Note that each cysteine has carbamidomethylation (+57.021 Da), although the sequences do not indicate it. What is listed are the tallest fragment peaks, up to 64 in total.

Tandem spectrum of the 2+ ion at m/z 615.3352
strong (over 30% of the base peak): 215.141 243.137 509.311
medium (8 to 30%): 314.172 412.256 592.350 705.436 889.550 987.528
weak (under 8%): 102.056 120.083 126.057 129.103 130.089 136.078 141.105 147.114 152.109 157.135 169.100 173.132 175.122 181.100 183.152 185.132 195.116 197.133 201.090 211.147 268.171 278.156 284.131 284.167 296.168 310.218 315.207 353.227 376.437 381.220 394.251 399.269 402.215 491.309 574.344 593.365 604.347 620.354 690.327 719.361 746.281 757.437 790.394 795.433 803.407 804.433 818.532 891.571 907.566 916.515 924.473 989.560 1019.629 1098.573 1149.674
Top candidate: LEAIIT(ph)PPPAK (secure)
Modified residues: phosphorylation on T6
Species: Mus musculus
Peak annotations: y1+ (147.114), y3+ (315.207), y4+ (412.256), y5+ (509.311), y6+ (690.327), y7+ (803.407), y7++ (402.215), y9+ (987.528), b2+ (243.137), b3+ (314.172), y1-H2O+ (129.103), y1-NH3+ (130.089), y6-H3PO4+ (592.350), y7-H3PO4+ (705.436), y9-H3PO4+ (889.550), y10-H2O+ (1098.573), a2+ (215.141), int EA (201.090), imm. E (102.056)

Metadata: The sample analysed here came from Mus musculus. The sample: strain: D10.G4.1 T cell line; material: CD4+ T cells; time: 10 min; medium: RPMI 1640 with 10% fetal bovine serum and IL-2; extract: Fe-NTA phosphopeptide enrichment of tryptic digest. Peptides were generated by digestion with trypsin. These spectra were measured on Q Exactive HF.